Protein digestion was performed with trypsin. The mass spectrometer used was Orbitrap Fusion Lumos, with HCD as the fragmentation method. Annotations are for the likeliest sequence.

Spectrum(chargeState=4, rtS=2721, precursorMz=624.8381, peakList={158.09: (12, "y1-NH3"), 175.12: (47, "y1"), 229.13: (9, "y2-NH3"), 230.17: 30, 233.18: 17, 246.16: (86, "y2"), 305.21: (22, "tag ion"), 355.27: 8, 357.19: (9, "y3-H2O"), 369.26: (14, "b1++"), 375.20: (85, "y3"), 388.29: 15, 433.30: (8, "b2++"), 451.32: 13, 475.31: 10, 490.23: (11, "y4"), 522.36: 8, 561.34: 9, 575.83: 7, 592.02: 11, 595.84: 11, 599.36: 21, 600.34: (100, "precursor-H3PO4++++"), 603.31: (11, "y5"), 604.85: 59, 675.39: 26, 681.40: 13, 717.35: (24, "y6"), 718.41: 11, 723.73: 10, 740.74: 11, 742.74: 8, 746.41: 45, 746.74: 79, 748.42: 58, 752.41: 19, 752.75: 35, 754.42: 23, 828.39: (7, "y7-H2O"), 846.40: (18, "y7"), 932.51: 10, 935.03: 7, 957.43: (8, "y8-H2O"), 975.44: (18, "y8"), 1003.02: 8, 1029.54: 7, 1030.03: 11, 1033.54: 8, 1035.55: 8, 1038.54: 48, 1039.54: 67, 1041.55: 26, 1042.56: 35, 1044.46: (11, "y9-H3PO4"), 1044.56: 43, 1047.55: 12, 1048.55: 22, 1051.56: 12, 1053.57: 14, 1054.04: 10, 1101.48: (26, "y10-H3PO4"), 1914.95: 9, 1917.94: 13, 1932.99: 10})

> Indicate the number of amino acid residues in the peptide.
Residues: 13.

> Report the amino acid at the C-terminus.
Arginine [R].

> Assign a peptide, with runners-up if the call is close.
(tmtpro)-K(tmtpro)QK(tmtpro)GS(ph)EENLDEAR
Posterior probability: 99%

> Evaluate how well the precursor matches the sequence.
The m/z should be 624.8373 in theory, so the error is +1.2 ppm.

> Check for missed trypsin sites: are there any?
Cleavage was missed after K1 and K3, for a total of 2.

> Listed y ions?
y1, y2, y3, y4, y5, y6, y7 and y8.

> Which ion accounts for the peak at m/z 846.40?
m/z 846.40 represents y7, namely the last 7 residues (ENLDEAR), charge 1+.